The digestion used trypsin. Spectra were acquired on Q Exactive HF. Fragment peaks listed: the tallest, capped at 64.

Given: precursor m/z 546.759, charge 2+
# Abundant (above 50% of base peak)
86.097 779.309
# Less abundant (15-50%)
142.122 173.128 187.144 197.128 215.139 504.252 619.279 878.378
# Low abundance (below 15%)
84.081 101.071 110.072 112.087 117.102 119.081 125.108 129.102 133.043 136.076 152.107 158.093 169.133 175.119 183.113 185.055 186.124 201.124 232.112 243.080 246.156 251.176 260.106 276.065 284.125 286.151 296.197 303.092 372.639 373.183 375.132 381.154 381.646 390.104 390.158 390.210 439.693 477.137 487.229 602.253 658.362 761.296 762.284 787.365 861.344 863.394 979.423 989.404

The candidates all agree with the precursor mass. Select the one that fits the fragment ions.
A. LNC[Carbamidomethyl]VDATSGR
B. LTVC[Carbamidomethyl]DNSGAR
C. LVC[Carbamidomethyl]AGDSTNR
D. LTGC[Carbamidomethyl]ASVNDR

B. Counting the matched b and y ions gives 5 for A, 11 for B, 4 for C and 5 for D.

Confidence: 99%
Peak labels:
| m/z | ion |
|---|---|
| 86.097 | imm L/I |
| 112.087 | imm R-NH3 |
| 133.043 | imm C(cam) |
| 158.093 | y1-NH3 |
| 173.128 | internal-TV-CO |
| 175.119 | y1 |
| 183.113 | internal-TV-H2O |
| 187.144 | a2 |
| 197.128 | b2-H2O |
| 201.124 | internal-TV |
| 215.139 | b2 |
| 232.112 | internal-VC[Carbamidomethyl]-CO |
| 246.156 | y2 |
| 260.106 | internal-VC[Carbamidomethyl] |
| 276.065 | internal-C[Carbamidomethyl]D |
| 286.151 | y3-NH3 |
| 296.197 | b3-H2O |
| 373.183 | y4-NH3 |
| 375.132 | internal-VC[Carbamidomethyl]D |
| 381.154 | y7-H2O 2+ |
| 381.646 | y7-NH3 2+ |
| 390.104 | internal-C[Carbamidomethyl]DN |
| 390.158 | y7 2+ |
| 390.210 | y4 |
| 439.693 | y8 2+ |
| 477.137 | internal-C[Carbamidomethyl]DNS |
| 487.229 | y5-NH3 |
| 504.252 | y5 |
| 602.253 | y6-NH3 |
| 619.279 | y6 |
| 761.296 | y7-H2O |
| 762.284 | y7-NH3 |
| 779.309 | y7 |
| 861.344 | y8-NH3 |
| 878.378 | y8 |
| 979.423 | y9 |